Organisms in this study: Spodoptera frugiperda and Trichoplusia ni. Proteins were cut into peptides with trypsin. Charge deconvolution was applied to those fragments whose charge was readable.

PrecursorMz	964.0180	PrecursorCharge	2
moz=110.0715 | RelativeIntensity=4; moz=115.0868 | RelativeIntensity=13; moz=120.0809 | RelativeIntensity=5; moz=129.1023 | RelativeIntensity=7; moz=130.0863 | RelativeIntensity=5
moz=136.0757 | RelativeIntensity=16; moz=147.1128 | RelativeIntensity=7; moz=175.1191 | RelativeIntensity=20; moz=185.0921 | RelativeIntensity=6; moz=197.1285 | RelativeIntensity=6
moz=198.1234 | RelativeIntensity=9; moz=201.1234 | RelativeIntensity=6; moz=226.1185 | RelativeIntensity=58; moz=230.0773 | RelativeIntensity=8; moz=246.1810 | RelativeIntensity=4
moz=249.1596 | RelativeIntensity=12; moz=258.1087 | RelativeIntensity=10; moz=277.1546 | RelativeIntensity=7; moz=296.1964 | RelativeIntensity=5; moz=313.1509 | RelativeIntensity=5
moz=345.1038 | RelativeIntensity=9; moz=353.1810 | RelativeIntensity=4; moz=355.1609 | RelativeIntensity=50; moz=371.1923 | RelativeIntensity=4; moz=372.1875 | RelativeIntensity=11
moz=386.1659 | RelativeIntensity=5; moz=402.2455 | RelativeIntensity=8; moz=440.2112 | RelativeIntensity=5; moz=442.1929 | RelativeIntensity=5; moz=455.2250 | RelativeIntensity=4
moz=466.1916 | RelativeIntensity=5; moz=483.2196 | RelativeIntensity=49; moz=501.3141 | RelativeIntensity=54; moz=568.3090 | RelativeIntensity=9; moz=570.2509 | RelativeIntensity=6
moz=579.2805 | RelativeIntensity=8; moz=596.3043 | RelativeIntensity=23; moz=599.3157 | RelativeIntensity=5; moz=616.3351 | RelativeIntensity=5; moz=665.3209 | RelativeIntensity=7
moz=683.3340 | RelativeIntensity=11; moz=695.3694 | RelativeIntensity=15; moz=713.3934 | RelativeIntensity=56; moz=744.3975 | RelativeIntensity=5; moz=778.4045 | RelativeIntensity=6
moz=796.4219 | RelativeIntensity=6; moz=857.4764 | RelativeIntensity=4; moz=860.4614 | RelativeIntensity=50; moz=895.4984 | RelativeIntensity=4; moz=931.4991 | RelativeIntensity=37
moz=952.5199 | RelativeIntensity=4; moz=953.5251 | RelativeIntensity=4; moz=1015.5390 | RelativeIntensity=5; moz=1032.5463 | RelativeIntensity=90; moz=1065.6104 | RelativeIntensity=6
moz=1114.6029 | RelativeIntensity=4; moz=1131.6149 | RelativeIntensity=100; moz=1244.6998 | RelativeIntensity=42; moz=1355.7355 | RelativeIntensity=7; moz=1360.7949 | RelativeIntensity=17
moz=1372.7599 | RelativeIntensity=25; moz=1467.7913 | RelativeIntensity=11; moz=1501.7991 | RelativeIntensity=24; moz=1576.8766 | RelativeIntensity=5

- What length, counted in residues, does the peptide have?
  The peptide is 17 residues long.

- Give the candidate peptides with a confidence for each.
  LSPQEQIVTAFPDVQVR
ID confidence: firm
Also possible: -

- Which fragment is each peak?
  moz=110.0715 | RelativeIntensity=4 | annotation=?; moz=115.0868 | RelativeIntensity=13 | annotation=?; moz=120.0809 | RelativeIntensity=5 | annotation=immonium F; moz=129.1023 | RelativeIntensity=7 | annotation=?; moz=130.0863 | RelativeIntensity=5 | annotation=?
moz=136.0757 | RelativeIntensity=16 | annotation=?; moz=147.1128 | RelativeIntensity=7 | annotation=?; moz=175.1191 | RelativeIntensity=20 | annotation=y1; moz=185.0921 | RelativeIntensity=6 | annotation=internal SP; moz=197.1285 | RelativeIntensity=6 | annotation=?
moz=198.1234 | RelativeIntensity=9 | annotation=internal PQ-CO; moz=201.1234 | RelativeIntensity=6 | annotation=b2; moz=226.1185 | RelativeIntensity=58 | annotation=internal PQ; moz=230.0773 | RelativeIntensity=8 | annotation=?; moz=246.1810 | RelativeIntensity=4 | annotation=?
moz=249.1596 | RelativeIntensity=12 | annotation=?; moz=258.1087 | RelativeIntensity=10 | annotation=internal QE; moz=277.1546 | RelativeIntensity=7 | annotation=?; moz=296.1964 | RelativeIntensity=5 | annotation=?; moz=313.1509 | RelativeIntensity=5 | annotation=internal SPQ
moz=345.1038 | RelativeIntensity=9 | annotation=?; moz=353.1810 | RelativeIntensity=4 | annotation=internal EQI-H2O; moz=355.1609 | RelativeIntensity=50 | annotation=internal PQE; moz=371.1923 | RelativeIntensity=4 | annotation=internal EQI; moz=372.1875 | RelativeIntensity=11 | annotation=?
moz=386.1659 | RelativeIntensity=5 | annotation=internal QEQ; moz=402.2455 | RelativeIntensity=8 | annotation=y3; moz=440.2112 | RelativeIntensity=5 | annotation=internal PDVQ; moz=442.1929 | RelativeIntensity=5 | annotation=internal SPQE; moz=455.2250 | RelativeIntensity=4 | annotation=?
moz=466.1916 | RelativeIntensity=5 | annotation=?; moz=483.2196 | RelativeIntensity=49 | annotation=internal PQEQ; moz=501.3141 | RelativeIntensity=54 | annotation=y4; moz=568.3090 | RelativeIntensity=9 | annotation=?; moz=570.2509 | RelativeIntensity=6 | annotation=?
moz=579.2805 | RelativeIntensity=8 | annotation=?; moz=596.3043 | RelativeIntensity=23 | annotation=internal PQEQI; moz=599.3157 | RelativeIntensity=5 | annotation=y5-NH3; moz=616.3351 | RelativeIntensity=5 | annotation=y5; moz=665.3209 | RelativeIntensity=7 | annotation=b6-H2O
moz=683.3340 | RelativeIntensity=11 | annotation=b6; moz=695.3694 | RelativeIntensity=15 | annotation=internal PQEQIV; moz=713.3934 | RelativeIntensity=56 | annotation=y6; moz=744.3975 | RelativeIntensity=5 | annotation=?; moz=778.4045 | RelativeIntensity=6 | annotation=b7-H2O
moz=796.4219 | RelativeIntensity=6 | annotation=b7; moz=857.4764 | RelativeIntensity=4 | annotation=?; moz=860.4614 | RelativeIntensity=50 | annotation=y7; moz=895.4984 | RelativeIntensity=4 | annotation=?; moz=931.4991 | RelativeIntensity=37 | annotation=y8
moz=952.5199 | RelativeIntensity=4 | annotation=?; moz=953.5251 | RelativeIntensity=4 | annotation=?; moz=1015.5390 | RelativeIntensity=5 | annotation=?; moz=1032.5463 | RelativeIntensity=90 | annotation=y9; moz=1065.6104 | RelativeIntensity=6 | annotation=?
moz=1114.6029 | RelativeIntensity=4 | annotation=?; moz=1131.6149 | RelativeIntensity=100 | annotation=y10; moz=1244.6998 | RelativeIntensity=42 | annotation=y11; moz=1355.7355 | RelativeIntensity=7 | annotation=y12-NH3; moz=1360.7949 | RelativeIntensity=17 | annotation=?
moz=1372.7599 | RelativeIntensity=25 | annotation=y12; moz=1467.7913 | RelativeIntensity=11 | annotation=?; moz=1501.7991 | RelativeIntensity=24 | annotation=y13; moz=1576.8766 | RelativeIntensity=5 | annotation=?

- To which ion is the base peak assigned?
  m/z 1131.6149 is identified as y10, representing the last 10 residues (VTAFPDVQVR), charge 1+.

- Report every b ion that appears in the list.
  b2, b6 and b7.